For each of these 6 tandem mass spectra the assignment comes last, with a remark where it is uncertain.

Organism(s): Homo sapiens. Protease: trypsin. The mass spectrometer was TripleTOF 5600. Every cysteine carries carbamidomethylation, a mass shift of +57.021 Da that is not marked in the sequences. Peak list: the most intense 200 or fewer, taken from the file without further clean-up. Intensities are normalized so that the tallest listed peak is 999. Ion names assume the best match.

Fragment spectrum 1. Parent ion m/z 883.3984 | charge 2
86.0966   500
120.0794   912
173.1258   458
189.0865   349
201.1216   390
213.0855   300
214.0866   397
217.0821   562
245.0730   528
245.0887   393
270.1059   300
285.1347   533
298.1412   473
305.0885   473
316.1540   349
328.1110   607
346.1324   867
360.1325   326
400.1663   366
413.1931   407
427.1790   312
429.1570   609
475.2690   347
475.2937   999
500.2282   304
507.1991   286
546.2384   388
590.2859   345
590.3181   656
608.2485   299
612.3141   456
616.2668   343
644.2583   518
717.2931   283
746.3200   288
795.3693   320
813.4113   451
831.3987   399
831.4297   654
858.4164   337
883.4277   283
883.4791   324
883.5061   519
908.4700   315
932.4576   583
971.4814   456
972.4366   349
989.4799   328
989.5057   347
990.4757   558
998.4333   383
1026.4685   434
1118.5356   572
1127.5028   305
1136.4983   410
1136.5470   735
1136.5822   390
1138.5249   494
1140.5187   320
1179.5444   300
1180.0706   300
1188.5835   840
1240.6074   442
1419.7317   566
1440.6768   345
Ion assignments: nothing assigned
Best hit: no reliable match

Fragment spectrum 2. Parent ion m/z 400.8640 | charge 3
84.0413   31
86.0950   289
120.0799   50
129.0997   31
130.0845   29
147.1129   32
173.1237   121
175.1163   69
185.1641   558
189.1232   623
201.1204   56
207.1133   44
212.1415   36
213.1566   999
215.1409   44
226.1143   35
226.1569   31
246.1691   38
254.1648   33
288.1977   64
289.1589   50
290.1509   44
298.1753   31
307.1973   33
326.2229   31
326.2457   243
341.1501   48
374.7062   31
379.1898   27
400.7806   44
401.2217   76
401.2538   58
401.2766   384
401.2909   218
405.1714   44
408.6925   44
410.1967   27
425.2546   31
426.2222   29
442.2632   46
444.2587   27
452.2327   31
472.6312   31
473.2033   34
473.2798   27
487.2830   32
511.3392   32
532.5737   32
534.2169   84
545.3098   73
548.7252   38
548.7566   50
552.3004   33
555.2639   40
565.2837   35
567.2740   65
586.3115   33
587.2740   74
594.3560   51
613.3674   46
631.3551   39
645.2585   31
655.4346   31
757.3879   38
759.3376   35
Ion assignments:
  86.10 imm. L/I
  175.12 y1
  201.12 b2
  290.15 y2
  405.17 y3
  442.26 b4
  534.22 y4
  548.76 y9-NH3²⁺
  645.26 y5-NH3
  759.34 y6
Best hit: SLLQPQEDDR - 55%

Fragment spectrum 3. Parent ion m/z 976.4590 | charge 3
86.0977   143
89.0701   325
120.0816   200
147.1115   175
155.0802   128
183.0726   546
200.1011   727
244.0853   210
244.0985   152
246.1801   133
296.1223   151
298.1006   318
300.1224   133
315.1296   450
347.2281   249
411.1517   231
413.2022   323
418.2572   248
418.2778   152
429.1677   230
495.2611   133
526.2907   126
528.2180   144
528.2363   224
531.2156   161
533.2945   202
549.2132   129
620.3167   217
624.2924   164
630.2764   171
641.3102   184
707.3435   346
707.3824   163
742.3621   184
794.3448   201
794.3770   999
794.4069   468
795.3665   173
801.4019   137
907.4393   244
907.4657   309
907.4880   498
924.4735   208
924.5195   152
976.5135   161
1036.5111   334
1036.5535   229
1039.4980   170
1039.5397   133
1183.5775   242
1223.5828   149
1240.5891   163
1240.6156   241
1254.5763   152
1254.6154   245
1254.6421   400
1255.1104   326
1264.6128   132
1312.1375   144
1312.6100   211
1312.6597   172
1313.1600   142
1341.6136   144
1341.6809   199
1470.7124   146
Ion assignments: nothing assigned
Best hit: unassigned

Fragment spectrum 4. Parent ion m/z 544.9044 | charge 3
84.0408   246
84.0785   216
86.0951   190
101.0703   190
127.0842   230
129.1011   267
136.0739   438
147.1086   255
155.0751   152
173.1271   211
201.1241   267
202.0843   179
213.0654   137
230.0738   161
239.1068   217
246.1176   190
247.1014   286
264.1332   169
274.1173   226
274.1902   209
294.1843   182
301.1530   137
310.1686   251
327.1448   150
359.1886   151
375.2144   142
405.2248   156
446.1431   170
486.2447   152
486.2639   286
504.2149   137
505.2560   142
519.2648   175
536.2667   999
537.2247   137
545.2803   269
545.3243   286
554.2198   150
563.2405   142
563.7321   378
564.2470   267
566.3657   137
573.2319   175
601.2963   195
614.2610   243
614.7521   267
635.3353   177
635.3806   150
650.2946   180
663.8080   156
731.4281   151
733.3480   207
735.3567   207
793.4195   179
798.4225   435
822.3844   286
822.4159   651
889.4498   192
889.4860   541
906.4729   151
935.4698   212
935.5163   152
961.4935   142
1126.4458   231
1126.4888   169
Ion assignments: nothing assigned
Best hit: no reliable match

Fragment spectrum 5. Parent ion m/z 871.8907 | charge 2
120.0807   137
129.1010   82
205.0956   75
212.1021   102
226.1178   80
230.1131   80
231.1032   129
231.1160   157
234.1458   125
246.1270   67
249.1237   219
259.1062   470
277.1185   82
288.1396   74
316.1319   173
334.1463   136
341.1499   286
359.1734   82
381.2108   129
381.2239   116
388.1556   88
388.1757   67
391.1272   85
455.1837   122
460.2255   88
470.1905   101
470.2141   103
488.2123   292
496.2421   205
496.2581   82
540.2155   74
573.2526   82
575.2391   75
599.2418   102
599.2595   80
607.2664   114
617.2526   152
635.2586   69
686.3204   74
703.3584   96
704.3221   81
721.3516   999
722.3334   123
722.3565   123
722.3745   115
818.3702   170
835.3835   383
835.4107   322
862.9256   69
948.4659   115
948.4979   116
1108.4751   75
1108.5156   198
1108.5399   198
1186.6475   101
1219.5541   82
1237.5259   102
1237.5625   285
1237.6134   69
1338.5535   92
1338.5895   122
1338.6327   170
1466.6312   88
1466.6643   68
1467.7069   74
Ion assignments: nothing assigned
Best hit: unknown

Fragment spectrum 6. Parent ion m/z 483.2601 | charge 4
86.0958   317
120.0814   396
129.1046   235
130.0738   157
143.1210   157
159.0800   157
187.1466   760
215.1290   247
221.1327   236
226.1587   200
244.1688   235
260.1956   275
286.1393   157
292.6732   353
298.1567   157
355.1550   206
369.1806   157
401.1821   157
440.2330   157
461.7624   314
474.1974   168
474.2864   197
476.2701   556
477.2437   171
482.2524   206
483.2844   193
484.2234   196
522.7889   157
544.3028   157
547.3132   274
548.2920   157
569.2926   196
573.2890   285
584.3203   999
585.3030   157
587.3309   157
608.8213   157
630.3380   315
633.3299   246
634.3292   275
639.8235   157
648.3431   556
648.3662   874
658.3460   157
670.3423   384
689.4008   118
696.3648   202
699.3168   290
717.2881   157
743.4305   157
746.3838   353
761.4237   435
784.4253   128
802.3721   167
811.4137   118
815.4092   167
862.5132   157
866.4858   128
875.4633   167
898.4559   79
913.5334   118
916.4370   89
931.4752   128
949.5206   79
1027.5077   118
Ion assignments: nothing assigned
Best hit: not identified